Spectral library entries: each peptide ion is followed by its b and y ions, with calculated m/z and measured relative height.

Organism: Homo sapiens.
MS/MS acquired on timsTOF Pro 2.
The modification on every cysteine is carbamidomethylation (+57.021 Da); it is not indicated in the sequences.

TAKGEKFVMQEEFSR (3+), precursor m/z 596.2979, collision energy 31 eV
358.208=359 b4
398.185=837 y6++
409.219=333 y3
487.251=401 b5
496.765=171 b9++
538.262=418 y4
560.795=179 b10++
615.346=205 b6
625.316=102 b11++
650.821=94 y10++
667.305=879 y5
743.853=418 y12++
762.414=384 b7
795.363=410 y6
807.901=376 y13++
861.483=316 b8
926.404=999 y7
992.523=324 b9
1025.472=452 y8
1120.582=248 b10
1172.541=444 y9
1486.699=85 y12

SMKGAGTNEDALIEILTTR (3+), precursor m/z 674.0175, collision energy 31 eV
374.176=629 b8++
377.214=666 y3
475.233=999 b5
490.298=925 y4
496.211=666 b10++
603.382=999 y5
732.425=185 y6
747.345=684 b8
845.509=925 y7
991.415=814 b10
1062.452=833 b11
1144.657=407 y10
1175.536=185 b12
1288.620=426 b13

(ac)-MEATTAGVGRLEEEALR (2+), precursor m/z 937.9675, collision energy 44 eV
175.119=480 y1
359.240=619 y3
374.138=999 b3
475.186=417 b4
617.325=898 y5
647.271=519 b6
704.292=734 b7
859.452=253 y7
1129.567=341 b11
1258.610=632 b12
1387.652=126 b13
1516.695=303 b14
1572.834=493 y15

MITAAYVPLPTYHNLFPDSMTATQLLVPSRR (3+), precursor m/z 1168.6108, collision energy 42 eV
417.217=626 b4
488.254=346 b5
651.317=346 b6
750.385=719 b7
909.980=773 y16++
1023.544=320 y18++
1173.605=320 y20++
1272.655=653 y22++
1377.723=999 y24++
1427.258=133 y25++
1508.789=626 y26++

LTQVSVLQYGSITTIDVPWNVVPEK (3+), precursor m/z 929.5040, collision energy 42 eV
343.198=670 b3
373.208=316 y3
436.237=999 y7++
442.266=354 b4
472.277=126 y4
484.764=519 y8++
529.298=126 b5
571.345=266 y5
628.366=266 b6
869.509=405 b8
871.467=126 y7
968.520=316 y8
1032.572=139 b9
1067.588=594 y9
1182.615=443 y10
1289.710=152 b12
1497.795=266 y13

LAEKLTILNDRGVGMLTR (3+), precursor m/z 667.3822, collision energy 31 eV
314.171=369 b3
389.251=773 y3
442.266=285 b4
445.255=642 y8++
502.769=571 y9++
520.291=155 y4
555.350=583 b5
559.790=333 y10++
616.332=535 y11++
656.398=143 b6
672.874=999 y12++
723.398=892 y13++
733.403=131 y7
779.940=606 y14++
806.448=357 b15++
843.988=131 y15++
882.566=119 b8
889.504=238 y8
908.509=547 y16++
944.028=428 y17++

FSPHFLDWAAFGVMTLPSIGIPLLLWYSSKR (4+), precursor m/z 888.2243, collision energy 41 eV
235.113=166 b4++
332.160=166 b3
469.219=67 b4
477.278=453 y4
515.743=173 b8++
526.798=420 y8++
551.261=413 b9++
586.780=340 b10++
616.288=380 b5
631.866=286 y10++
640.341=140 y5
660.314=73 b11++
688.408=73 y11++
688.825=999 b12++
716.919=146 y12++
729.372=466 b6
738.359=146 b13++
773.461=226 y13++
826.421=493 y6
844.399=353 b7
854.403=293 b15++
865.504=639 y15++
922.046=260 y16++
939.505=426 y7
972.569=153 y17++
1030.478=67 b8
1038.090=320 y18++
1052.589=306 y8
1087.624=446 y19++
1101.515=340 b9
1116.135=146 y20++
1165.673=146 y9
1172.552=480 b10
1262.726=859 y10
1319.621=286 b11
1375.810=160 y11
1376.642=67 b12
1432.831=226 y12
1545.915=226 y13
1632.947=280 y14

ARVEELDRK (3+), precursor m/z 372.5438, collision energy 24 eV
228.146=702 b2
303.214=999 y2
327.214=468 b3
418.241=843 y3
456.257=375 b4
531.325=718 y4
585.299=812 b5
813.410=780 b7

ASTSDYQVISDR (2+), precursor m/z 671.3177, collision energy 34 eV
290.146=144 y2
377.178=329 y3
462.183=38 b5
490.262=999 y4
589.330=734 y5
625.246=45 b6
717.389=708 y6
753.305=170 b7
852.373=170 b8
880.452=496 y7
965.457=38 b9
995.479=223 y8
1082.511=318 y9
1183.559=197 y10
1270.591=129 y11

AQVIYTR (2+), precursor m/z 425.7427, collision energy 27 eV
276.167=230 y2
299.171=211 b3
439.230=451 y3
552.314=797 y4
575.319=96 b5
651.382=999 y5

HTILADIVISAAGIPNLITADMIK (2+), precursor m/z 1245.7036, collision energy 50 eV
536.319=343 b5
764.430=999 b7
976.583=312 b9
1063.615=156 b10
1115.613=765 y10
1205.689=203 b12
1285.718=796 y12